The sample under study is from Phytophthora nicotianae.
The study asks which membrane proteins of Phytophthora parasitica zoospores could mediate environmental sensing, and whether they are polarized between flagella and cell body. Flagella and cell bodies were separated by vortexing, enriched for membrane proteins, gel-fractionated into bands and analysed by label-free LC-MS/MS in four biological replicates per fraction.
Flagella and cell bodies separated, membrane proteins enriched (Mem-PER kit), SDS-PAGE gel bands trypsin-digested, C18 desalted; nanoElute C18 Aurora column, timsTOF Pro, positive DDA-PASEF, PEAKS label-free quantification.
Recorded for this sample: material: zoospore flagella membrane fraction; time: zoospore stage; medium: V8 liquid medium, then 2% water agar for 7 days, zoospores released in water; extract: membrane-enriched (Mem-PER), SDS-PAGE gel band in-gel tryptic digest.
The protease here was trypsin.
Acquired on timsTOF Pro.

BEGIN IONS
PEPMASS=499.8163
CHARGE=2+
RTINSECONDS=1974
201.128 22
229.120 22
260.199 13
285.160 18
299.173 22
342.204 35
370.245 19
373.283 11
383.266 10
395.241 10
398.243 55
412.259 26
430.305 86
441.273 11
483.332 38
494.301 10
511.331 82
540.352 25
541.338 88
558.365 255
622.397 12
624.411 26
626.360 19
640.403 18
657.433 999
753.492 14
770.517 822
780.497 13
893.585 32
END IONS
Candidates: {"DLIVQGLIK": "secure"}
PTMs: none; Elemental formula: C46H83N11O13; Calculated monoisotopic mass: 997.6172 Da; Mass error: +0.9 ppm; Share of listed intensity explained: 89%; Backbone bonds with an ion: 6 of 8; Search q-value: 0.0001; Neutral mass: 997.618 Da
Ion assignments: 260.199 is y2+ | 373.283 is y3+ | 430.305 is y4+ | 558.365 is y5+ | 657.433 is y6+ | 770.517 is y7+ | 229.120 is b2+ | 342.204 is b3+ | 441.273 is b4+ | 626.360 is b6+ | 541.338 is y5-NH3+ | 640.403 is y6-NH3+ | 753.492 is y7-NH3+ | 285.160 is int VQG | 299.173 is int QGL | 398.243 is int IVQG | 412.259 is int QGLI